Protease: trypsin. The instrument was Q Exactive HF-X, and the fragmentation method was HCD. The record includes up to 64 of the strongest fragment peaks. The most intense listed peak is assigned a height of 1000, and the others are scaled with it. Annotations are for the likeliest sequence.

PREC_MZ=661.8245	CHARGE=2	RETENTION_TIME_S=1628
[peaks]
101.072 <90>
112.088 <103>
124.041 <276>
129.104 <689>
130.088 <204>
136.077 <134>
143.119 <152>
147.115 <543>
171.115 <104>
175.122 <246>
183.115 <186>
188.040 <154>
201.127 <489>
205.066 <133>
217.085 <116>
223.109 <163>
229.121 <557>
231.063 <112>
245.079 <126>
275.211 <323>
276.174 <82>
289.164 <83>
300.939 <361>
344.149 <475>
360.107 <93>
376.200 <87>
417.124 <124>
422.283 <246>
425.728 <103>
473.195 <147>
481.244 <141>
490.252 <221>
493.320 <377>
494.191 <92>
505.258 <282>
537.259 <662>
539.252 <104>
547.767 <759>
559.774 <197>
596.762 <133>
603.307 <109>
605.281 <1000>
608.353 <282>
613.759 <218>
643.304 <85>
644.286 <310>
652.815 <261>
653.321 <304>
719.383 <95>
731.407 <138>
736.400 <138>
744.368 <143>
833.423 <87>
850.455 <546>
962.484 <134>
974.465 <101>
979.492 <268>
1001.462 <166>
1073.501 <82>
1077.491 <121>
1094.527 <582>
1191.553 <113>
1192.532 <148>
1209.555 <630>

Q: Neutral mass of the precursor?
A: 1321.634 Da, obtained as 2 × (m/z − 1.00728).

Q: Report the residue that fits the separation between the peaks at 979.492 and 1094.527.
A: Peak-to-peak difference 115.035; matches aspartate (D), residue mass 115.027.

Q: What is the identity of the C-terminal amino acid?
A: Lysine [K].

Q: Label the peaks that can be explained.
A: 147.115 y1, 275.211 y2, 422.283 y3, 493.320 y4, 608.353 y5, 850.455 y7, 425.728 y7++, 979.492 y8, 490.252 y8++, 1094.527 y9, 547.767 y9++, 1209.555 y10, 605.281 y10++, 229.121 b2, 344.149 b3, 473.195 b4, 129.104 y1-H2O, 130.088 y1-NH3, 719.383 y6-NH3, 833.423 y7-NH3, 481.244 y8-H2O++, 1077.491 y9-NH3, 539.252 y9-NH3++, 1191.553 y10-H2O, 1192.532 y10-NH3, 596.762 y10-NH3++, 201.127 a2, 652.815 parent-H2O++, 217.085 DE-CO internal, 231.063 DD internal, 245.079 DE internal, 276.174 FK internal, 360.107 DDE internal, 101.072 imm. Q, 653.321 parent-H2O++ isotope

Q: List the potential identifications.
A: IDDENQDAFKK (0.99)

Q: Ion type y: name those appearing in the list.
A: y1, y2, y3, y4, y5, y7, y8, y9 and y10.